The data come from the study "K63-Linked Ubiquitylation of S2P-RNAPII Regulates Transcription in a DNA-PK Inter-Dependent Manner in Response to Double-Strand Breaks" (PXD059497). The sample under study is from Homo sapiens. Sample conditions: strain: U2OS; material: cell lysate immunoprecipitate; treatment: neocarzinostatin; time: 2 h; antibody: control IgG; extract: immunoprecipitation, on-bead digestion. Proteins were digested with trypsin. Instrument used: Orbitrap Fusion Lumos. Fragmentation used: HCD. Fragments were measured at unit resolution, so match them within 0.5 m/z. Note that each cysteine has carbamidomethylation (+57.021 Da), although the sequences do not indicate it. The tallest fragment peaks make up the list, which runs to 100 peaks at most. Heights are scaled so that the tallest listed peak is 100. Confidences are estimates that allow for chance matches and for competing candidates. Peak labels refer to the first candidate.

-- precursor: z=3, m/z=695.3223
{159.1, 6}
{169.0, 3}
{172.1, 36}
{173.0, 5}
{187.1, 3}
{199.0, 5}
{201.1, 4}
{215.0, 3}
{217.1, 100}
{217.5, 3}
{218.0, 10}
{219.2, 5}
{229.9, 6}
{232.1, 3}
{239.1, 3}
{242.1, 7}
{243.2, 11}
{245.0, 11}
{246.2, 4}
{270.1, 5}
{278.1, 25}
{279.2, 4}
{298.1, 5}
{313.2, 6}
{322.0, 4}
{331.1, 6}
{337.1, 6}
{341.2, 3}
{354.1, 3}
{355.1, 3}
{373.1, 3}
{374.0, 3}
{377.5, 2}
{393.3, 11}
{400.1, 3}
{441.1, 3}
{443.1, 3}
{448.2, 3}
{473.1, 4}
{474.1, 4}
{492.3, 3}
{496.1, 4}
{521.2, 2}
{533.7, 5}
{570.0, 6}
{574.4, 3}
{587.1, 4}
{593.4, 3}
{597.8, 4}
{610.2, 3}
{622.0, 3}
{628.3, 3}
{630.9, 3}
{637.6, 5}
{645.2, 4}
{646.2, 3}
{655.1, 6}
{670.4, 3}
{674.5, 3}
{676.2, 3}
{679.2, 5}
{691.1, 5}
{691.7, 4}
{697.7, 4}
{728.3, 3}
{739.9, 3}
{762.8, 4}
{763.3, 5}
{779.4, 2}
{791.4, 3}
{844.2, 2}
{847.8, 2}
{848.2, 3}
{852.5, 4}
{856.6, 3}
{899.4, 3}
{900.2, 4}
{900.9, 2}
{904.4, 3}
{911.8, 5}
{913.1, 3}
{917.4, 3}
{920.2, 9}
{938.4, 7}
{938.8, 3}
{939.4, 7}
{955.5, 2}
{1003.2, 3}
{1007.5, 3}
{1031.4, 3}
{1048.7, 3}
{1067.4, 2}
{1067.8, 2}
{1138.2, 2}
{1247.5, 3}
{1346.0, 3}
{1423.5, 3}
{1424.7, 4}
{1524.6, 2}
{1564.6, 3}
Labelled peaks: {"217.1": "a2", "245.0": "b2", "278.1": "y2", "374.0": "b3", "393.3": "y3", "443.1": "b4-H2O", "492.3": "y4", "533.7": "y9^2", "597.8": "y10^2", "762.8": "y13^2", "920.2": "y16^2 or y8-H2O", "938.4": "y8", "1423.5": "y12", "1524.6": "y13"}
Interpretation: MIESVTDNQKSTEEVDMK
Reliability: confident
Error: +0.1 ppm; Source protein: Ubiquitin carboxyl-terminal hydrolase 16 (USP16, Q9Y5T5); Protein positions: 521-538; Taxon: Homo sapiens; Observed mass: 2082.945 Da; Order not fixed by the main ion series: M1-I2, S4-V5, D7-N8, S11-E14, M17-K18